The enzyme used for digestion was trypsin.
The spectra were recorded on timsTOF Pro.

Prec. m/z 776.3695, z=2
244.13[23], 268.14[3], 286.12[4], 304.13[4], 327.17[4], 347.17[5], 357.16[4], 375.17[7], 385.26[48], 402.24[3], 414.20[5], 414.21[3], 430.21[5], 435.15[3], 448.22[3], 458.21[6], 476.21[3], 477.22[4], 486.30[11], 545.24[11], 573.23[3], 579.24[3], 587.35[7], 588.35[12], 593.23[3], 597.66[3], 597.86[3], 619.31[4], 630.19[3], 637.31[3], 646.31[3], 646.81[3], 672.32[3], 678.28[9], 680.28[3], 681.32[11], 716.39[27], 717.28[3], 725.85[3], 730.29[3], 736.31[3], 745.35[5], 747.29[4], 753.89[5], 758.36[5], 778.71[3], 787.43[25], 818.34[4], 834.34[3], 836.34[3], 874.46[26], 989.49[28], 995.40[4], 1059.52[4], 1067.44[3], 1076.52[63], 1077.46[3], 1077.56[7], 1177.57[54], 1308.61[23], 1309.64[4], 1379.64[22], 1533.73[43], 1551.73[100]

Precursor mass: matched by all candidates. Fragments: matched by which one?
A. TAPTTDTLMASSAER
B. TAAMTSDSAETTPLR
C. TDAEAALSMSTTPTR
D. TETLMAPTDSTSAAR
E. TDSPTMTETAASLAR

Choice B, TAAMTSDSAETTPLR.

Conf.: confident
Explained peaks: b3 (244.13) | a4 (347.17) | b4-H2O (357.16) | b4 (375.17) | y3 (385.26) | MTSD internal (435.15) | a5 (448.22) | b5-H2O (458.21) | b5 (476.21) | y4 (486.30) | b6-H2O (545.24) | y5 (587.35) | b7 (678.28) | y13-H2O 2+ (681.32) | y6 (716.39) | y14 2+ (725.85) | b8-H2O (747.29) | y7 (787.43) | b9-H2O (818.34) | b9 (836.34) | y8 (874.46) | y9 (989.49) | y10 (1076.52) | y11 (1177.57) | y12 (1308.61) | y13 (1379.64) | precursor (1551.73)